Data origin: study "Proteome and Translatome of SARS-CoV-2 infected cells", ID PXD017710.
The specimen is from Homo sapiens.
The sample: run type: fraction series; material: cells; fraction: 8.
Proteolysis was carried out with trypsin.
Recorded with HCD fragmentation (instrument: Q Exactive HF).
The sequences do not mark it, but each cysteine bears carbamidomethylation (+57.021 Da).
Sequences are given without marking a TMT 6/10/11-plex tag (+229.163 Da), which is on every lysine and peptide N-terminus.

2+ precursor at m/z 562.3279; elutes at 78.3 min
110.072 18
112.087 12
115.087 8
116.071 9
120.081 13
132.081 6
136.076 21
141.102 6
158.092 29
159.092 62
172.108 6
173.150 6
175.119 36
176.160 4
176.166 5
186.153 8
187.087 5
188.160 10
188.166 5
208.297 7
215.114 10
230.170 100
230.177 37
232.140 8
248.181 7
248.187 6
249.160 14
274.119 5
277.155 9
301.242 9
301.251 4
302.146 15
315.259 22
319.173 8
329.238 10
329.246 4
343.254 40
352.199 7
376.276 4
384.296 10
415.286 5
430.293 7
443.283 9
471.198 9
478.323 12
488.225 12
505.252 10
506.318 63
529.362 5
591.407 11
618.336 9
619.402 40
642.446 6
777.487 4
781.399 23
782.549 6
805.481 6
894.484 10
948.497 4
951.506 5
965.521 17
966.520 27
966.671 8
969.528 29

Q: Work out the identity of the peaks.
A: 175.119: y1, 232.140: y2, 319.173: y3, 505.252: y4, 618.336: y5, 781.399: y6, 343.254: b1, 506.318: b2, 619.402: b3, 805.481: b4, 158.092: y1-17, 215.114: y2-17, 302.146: y3-17, 488.225: y4-17, 315.259: a1, 478.323: a2, 591.407: a3, 777.487: a4, 249.160: YI-28 internal, 274.119: WS internal, 277.155: YI internal, 112.087: imm R-17, 136.076: imm Y, 159.092: imm W, 230.170: whole tag

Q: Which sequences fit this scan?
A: LYIWSGR
P(correct): 99%

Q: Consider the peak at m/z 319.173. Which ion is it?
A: Peak at m/z 319.173, assigned y3: the last 3 residues (SGR), charge 1+.